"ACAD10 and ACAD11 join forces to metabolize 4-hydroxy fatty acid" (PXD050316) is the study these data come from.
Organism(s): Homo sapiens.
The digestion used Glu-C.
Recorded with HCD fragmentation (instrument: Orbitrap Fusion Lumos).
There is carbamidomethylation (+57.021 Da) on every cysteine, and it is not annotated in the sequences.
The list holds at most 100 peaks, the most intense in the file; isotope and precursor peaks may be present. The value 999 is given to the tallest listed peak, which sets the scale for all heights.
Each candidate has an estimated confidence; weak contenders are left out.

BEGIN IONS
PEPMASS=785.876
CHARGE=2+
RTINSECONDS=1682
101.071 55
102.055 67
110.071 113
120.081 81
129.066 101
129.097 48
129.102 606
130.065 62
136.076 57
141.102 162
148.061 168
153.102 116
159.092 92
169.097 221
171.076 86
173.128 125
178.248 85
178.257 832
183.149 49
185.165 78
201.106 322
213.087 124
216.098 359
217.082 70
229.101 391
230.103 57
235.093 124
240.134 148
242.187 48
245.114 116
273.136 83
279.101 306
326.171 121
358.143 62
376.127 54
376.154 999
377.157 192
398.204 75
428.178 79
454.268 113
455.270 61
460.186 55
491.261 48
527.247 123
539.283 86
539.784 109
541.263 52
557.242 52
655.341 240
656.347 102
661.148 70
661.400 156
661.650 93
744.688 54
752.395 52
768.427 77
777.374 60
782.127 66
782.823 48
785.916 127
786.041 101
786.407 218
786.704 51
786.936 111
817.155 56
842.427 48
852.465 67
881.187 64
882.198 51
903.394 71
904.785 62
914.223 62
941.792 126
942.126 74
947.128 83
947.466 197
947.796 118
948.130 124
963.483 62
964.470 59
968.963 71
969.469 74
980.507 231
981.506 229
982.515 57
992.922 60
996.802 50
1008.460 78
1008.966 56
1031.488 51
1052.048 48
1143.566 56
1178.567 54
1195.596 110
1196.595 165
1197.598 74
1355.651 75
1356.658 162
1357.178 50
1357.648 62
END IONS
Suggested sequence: TNPDIKPSNVEPME
Match confidence: 0.90
Alternatives: -
Share of listed intensity explained: 25%
Bonds covered: 6 of 13
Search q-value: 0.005
Source protein: Guanine nucleotide-binding protein-like 3 (GNL3, Q9BVP2)
Location: 94-107
Species: Homo sapiens
Precursor neutral mass: 1569.737 Da
Interpreted peaks: 148.061 y1, 279.101 y2, 376.154 y3, 1143.566 y10, 1355.651 y12, 216.098 b2, 428.178 b4, 541.263 b5, 1195.596 b11, 358.143 y3-H2O, 1178.567 b11-NH3, 326.171 internal-PDI, 398.204 internal-PSNV, 454.268 internal-PDIK, 527.247 internal-PSNVE, 102.055 Imm-E, 377.157 y3 iso1, 455.270 internal-PDIK iso1